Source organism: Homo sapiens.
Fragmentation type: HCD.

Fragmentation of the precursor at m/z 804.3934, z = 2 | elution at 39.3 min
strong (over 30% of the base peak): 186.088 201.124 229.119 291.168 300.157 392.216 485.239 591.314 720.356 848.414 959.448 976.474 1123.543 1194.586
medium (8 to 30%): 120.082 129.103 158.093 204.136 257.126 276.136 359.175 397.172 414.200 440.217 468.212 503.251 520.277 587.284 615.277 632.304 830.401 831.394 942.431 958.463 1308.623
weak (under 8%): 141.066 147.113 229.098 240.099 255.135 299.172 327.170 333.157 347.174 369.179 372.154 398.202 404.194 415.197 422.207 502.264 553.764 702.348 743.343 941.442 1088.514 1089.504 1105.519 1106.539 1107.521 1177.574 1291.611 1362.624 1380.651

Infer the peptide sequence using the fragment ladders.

Charge 2+ and m/z 804.3934 put the neutral mass of the precursor at 1606.772 Da.

y ladder (C-terminus first), start = water + proton (19.018):
y1 147.113: +128.095 = K
y2 204.136: +57.023 = G
y3 291.168: +87.032 = S
y4 392.216: +101.048 = T
y5 520.277: +128.061 = Q
y6 591.314: +71.037 = A
y7 720.356: +129.042 = E
y8 848.414: +128.058 = Q
y9 976.474: +128.060 = Q
y10 1123.543: +147.069 = F
y11 1194.586: +71.043 = A
y12 1308.623: +114.037 = N
Last y -> MH+ (whole peptide): 299.16 = possibly L/I + W (order not shown)

Take a proton (1.007) as the start and read the b series from the N-terminus:
b2 229.119: +228.112 = possibly D + L/I, or E + V, or M + P (order not shown)
b3 300.157: +71.038 = A
b4 414.200: +114.043 = N
b5 485.239: +71.039 = A
b6 632.304: +147.065 = F
b? 1088.514: +456.210 = a stretch of undetermined residues

So far the sequence reads <gap 228.112>ANAFQQEAQTSGK, with masses in place of the unread parts.

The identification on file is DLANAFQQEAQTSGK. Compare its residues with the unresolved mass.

DL accounts for the 228.112 gap (calc. 228.111).
Peptide mass: 1606.759 Da (calculated).

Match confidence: 99%
Marked peaks:
1123.543,y10
229.119,b2
201.124,a2
976.474,y9
848.414,y8
485.239,b5
720.356,y7
392.216,y4
959.448,y9-NH3
591.314,y6
291.168,y3
1194.586,y11
300.157,b3
186.088,AN internal
520.277,y5
831.394,y8-NH3
204.136,y2
257.126,QQ internal
1308.623,y12
414.200,b4
468.212,b5-NH3
120.082,imm(F)
129.103,y1-H2O
503.251,y5-NH3
958.463,y9-H2O
397.172,b4-NH3
276.136,FQ internal
615.277,b6-NH3
158.093,AN-CO internal
632.304,b6
830.401,y8-H2O
333.157,NAF internal
1088.514,b10
743.343,b7-NH3
502.264,y5-H2O
1362.624,y13-NH3
147.113,y1
702.348,y7-H2O
404.194,FQQ internal
553.764,y10-NH3 2+
347.174,AFQ internal
299.172,LAN internal